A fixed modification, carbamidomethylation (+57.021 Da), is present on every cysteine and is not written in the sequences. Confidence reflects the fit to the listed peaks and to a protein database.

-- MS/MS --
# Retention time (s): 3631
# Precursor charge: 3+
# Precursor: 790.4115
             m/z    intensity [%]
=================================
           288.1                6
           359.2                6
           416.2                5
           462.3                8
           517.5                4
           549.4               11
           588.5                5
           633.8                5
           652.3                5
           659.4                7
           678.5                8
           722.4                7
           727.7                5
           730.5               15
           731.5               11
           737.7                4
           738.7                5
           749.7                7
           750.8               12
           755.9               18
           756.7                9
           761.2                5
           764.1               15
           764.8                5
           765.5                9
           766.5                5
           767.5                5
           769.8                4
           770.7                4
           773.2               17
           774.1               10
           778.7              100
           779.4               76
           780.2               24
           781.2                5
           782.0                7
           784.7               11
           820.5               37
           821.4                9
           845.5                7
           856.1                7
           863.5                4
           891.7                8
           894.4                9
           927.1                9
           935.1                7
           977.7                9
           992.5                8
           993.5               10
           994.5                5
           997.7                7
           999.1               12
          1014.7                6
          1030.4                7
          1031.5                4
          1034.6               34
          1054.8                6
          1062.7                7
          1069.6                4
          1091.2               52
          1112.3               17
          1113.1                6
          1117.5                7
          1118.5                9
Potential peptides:
1) [+43.0058]-EQASHLGGAVFSGAGNIAAATGLVK, moderate, 70%
2) none of these, very low, 30%
Observed mass: 2368.213 Da
Peak annotations: 359.2 (y3), 416.2 (y4), 517.5 (y5), 588.5 (y6), 659.4 (y7), 678.5 (b14(2+)), 730.5 (y8), 738.7 (y16(2+)), 764.1 (b16(2+)), 784.7 (p-H2O(3+)), 820.5 (b17(2+)), 856.1 (b18(2+)), 891.7 (b19(2+)), 894.4 (b9), 927.1 (b20(2+)), 977.7 (b21(2+)), 993.5 (b10), 994.5 (b10+i), 1014.7 (y11), 1034.6 (y23(2+)), 1062.7 (b23(2+)), 1112.3 (b24(2+))

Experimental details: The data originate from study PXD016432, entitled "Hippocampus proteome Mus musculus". The sample originates from Mus musculus. Peptides were produced with trypsin as the protease. Fragmentation by CID; spectra measured on Orbitrap Fusion ETD. Expect fragment mass errors of up to 0.5 m/z.